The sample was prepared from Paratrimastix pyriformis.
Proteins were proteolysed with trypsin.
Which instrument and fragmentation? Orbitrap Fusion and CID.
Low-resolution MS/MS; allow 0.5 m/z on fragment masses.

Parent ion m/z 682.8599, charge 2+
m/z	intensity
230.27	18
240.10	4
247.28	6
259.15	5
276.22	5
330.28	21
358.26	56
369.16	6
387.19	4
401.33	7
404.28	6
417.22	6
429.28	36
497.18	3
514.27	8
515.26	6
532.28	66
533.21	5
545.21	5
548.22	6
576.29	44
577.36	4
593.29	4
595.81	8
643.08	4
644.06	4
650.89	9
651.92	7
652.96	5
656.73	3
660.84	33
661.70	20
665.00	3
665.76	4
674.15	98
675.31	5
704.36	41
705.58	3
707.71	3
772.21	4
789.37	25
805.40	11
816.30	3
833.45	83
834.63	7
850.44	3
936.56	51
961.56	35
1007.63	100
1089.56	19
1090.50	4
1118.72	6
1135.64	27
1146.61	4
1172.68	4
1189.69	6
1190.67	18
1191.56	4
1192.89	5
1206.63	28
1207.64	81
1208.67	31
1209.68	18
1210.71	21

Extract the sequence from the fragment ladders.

The 2+ precursor ion, m/z 682.8599, has neutral mass 1363.705 Da.

In the y series, reading runs from the C-terminus and begins at water plus a proton (19.018):
y2 276.22: +257.20 = a gap (could be A + W, or C(+57.02) + P, or E + Q, or R + T, in either order)
y3 404.28: +128.06 = Q
y4 532.28: +128.00 = Q
y6 789.37: +257.09 = a gap (could be A + W, or C(+57.02) + P, or E + Q, or R + T, in either order)
y7 936.56: +147.19 = F
y8 1007.63: +71.07 = A
Last y ion to whole peptide (MH+): 357.08 = Q with the terminal +229.16

b ladder (N-terminus first), start = proton (1.007):
b1 358.26: +357.25 = Q with the terminal +229.16
b2 429.28: +71.02 = A
b3 576.29: +147.01 = F
b4 704.36: +128.07 = Q
b5 833.45: +129.09 = E
b6 961.56: +128.11 = Q
b7 1089.56: +128.00 = Q
b8 1190.67: +101.11 = T
From the end of the b ladder to the whole peptide (MH+, less water): 156.03 = R

(+229.16)-QAFQEQQTR is the matched peptide, and its calculated mass is 1363.705 Da.

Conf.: confident, 99%
Annotation:
y2	276.22
y3	404.28
y4	532.28
y6	789.37
y7	936.56
y8	1007.63
b1	358.26
b2	429.28
b3	576.29
b4	704.36
b5	833.45
b6	961.56
b7	1089.56
b8	1190.67
y2-17	259.15
y3-17	387.19
y4-18	514.27
b5-17	816.30
b8-18	1172.68
a1	330.28
a2	401.33
a3	548.22
a5	805.40
parent-18^2	674.15
y4 iso1	533.21
b3 iso1	577.36
b5 iso1	834.63
b7 iso1	1090.50
b8 iso1	1191.56